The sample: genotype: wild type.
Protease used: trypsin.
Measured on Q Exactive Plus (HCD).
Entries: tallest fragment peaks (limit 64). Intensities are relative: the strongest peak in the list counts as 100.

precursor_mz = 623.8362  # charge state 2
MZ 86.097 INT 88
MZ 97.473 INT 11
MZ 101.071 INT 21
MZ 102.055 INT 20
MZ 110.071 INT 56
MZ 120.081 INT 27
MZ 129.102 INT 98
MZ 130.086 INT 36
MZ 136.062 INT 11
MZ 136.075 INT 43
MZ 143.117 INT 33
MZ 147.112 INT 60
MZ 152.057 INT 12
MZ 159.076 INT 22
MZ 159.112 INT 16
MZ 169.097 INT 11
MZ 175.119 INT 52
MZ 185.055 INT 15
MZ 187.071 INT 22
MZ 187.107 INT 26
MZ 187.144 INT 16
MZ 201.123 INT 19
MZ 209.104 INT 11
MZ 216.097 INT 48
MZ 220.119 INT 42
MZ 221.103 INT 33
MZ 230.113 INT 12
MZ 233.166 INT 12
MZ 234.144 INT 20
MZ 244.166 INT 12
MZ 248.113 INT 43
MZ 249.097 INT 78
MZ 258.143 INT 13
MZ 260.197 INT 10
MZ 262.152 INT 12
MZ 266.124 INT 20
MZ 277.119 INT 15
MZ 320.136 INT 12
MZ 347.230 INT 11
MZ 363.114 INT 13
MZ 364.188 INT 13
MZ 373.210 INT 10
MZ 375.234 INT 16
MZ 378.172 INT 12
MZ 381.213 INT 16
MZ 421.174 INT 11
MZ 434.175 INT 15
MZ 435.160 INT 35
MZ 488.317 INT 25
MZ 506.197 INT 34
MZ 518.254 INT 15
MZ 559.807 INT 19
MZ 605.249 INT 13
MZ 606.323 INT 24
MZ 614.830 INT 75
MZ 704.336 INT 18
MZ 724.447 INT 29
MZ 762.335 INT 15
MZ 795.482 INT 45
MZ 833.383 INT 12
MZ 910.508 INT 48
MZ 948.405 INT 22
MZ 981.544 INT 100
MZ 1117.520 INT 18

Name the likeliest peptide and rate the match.
QHADAVHLISR
Estimated confidence: secure, 99%

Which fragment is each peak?
L/I immonium at 86.10, a1 at 101.07, H immonium at 110.07, int. AD-CO at 159.08, y1 at 175.12, int. AD at 187.07, int. IS at 201.12, int. HA at 209.10, b2-H2O at 248.11, b2-NH3 at 249.10, y2 at 262.15, b2 at 266.12, b3-NH3 at 320.14, y3 at 375.23, b4-H2O at 434.18, b4-NH3 at 435.16, y4 at 488.32, b5-NH3 at 506.20, y10²⁺ at 559.81, parent-H2O²⁺ at 614.83, y6 at 724.45, y7 at 795.48, y8 at 910.51, y9 at 981.54

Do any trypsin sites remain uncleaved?
No, none.

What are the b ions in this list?
b2.